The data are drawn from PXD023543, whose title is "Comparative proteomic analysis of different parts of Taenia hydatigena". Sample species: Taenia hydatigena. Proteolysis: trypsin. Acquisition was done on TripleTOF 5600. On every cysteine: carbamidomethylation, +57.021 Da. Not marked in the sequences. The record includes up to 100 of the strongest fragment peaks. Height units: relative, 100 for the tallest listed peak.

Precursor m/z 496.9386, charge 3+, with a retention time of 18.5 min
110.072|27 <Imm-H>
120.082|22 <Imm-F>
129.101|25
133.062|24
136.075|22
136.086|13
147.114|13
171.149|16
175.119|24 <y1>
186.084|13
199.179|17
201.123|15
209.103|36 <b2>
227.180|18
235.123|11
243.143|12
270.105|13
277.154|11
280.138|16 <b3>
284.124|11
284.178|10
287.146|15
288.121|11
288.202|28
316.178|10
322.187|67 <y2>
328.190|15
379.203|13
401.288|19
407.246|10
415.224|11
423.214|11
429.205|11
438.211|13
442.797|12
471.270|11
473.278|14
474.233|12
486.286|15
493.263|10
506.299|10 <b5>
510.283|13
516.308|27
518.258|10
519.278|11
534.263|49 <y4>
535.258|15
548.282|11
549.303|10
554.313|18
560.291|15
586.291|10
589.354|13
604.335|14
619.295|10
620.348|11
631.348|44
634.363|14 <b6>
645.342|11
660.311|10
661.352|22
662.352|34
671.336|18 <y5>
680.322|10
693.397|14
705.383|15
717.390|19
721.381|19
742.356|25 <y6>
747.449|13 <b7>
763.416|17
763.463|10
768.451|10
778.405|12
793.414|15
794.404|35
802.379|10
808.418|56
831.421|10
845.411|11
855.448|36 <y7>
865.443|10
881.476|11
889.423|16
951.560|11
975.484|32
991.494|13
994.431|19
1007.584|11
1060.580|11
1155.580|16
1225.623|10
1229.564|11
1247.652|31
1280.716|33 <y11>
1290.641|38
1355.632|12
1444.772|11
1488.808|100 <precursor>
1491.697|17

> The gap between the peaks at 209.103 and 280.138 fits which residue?
Gap: 71.035 | Match: alanine (A) | Residue mass: 71.037

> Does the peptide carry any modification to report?
None to report.

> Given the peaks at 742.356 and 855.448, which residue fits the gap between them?
The gap amounts to 113.092; the matching residue is leucine or isoleucine (L/I) at residue mass 113.084.

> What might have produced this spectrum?
1) AHALIQIAHPDFR | 99%

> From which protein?
4-hydroxybutyrate coenzyme A transferase (TcWFU_005104, A0ABR4QH18, Taenia crassiceps), residues 290 to 302 (shared; other genes: 1).

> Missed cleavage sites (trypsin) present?
No.

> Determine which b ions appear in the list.
b2, b3, b5, b6 and b7.

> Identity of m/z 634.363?
The signal at m/z 634.363 is annotated b6: the first 6 residues (AHALIQ), charge 1+.